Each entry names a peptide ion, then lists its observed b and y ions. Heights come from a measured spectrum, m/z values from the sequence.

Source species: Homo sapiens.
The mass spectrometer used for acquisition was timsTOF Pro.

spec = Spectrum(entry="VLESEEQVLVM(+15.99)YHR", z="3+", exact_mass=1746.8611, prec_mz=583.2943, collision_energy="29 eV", mass=np.array([467.252, 558.277, 622.277, 687.320, 703.840, 721.345, 768.362, 815.378, 824.904, 834.429, 933.497, 1061.556, 1190.599, 1319.641]), int=np.array([77, 55, 7, 35, 94, 61, 36, 65, 73, 49, 23, 38, 100, 47]), label=["y7++", "b5+", "y4+", "b6+", "y11++", "y5+", "y12++", "b7+", "y13++", "y6+", "y7+", "y8+", "y9+", "y10+"])

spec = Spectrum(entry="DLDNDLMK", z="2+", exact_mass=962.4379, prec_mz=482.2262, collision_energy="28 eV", mass=np.array([278.153, 391.237, 458.188, 573.215, 686.299]), int=np.array([50, 22, 69, 100, 35]), label=["y2+", "y3+", "b4+", "b5+", "b6+"])

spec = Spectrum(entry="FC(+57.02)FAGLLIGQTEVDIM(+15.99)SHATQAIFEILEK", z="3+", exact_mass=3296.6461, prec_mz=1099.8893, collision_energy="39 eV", mass=np.array([308.106, 455.175, 526.212, 583.233, 696.317, 809.401, 922.486, 1045.527, 1107.566, 1160.080, 1188.591, 1245.133, 1260.617, 1301.675]), int=np.array([65, 66, 43, 74, 28, 51, 75, 71, 44, 65, 87, 61, 18, 100]), label=["b2+", "b3+", "b4+", "b5+", "b6+", "b7+", "b8+", "y18++", "b10+", "y20++", "y21++", "y22++", "b23++", "y23++"])

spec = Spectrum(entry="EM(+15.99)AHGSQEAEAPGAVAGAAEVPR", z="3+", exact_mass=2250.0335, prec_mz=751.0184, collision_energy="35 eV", mass=np.array([443.672, 479.190, 542.203, 547.801, 571.320, 579.230, 642.357, 656.267, 691.786, 699.378, 741.320, 757.293, 770.416, 869.484, 940.521, 997.543, 1086.416, 1094.595, 1157.453]), int=np.array([75, 57, 63, 19, 52, 100, 46, 52, 66, 96, 77, 73, 87, 53, 47, 56, 84, 35, 49]), label=["b8++", "b9++", "b5+", "y12++", "y5+", "b11++", "y6+", "b13++", "b14++", "y7+", "b15++", "b7+", "y8+", "y9+", "y10+", "y11+", "b10+", "y12+", "b11+"])

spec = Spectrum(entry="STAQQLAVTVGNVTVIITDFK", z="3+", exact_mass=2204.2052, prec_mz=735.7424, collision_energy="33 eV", mass=np.array([294.181, 388.183, 409.208, 418.250, 510.256, 516.241, 623.340, 629.325, 700.362, 736.424, 799.431, 900.479, 936.540, 999.547, 1035.609, 1149.651, 1206.673]), int=np.array([6, 53, 60, 80, 42, 30, 50, 75, 25, 56, 100, 72, 38, 28, 44, 22, 39]), label=["y2+", "b4+", "y3+", "y7++", "y4+", "b5+", "y5+", "b6+", "b7+", "y6+", "b8+", "b9+", "y8+", "b10+", "y9+", "y10+", "y11+"])

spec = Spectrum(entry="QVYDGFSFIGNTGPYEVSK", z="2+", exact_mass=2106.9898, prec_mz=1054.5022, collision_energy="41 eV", mass=np.array([228.134, 234.145, 333.213, 391.198, 462.256, 506.225, 563.246, 710.314, 722.372, 779.393, 797.346, 880.441, 944.415, 994.484, 1051.505, 1057.499, 1164.589, 1311.658, 1329.611, 1398.690]), int=np.array([58, 48, 61, 43, 72, 51, 36, 100, 56, 62, 40, 62, 64, 42, 56, 44, 70, 19, 16, 41]), label=["b2+", "y2+", "y3+", "b3+", "y4+", "b4+", "b5+", "b6+", "y6+", "y7+", "b7+", "y8+", "b8+", "y9+", "y10+", "b9+", "y11+", "y12+", "b12+", "y13+"])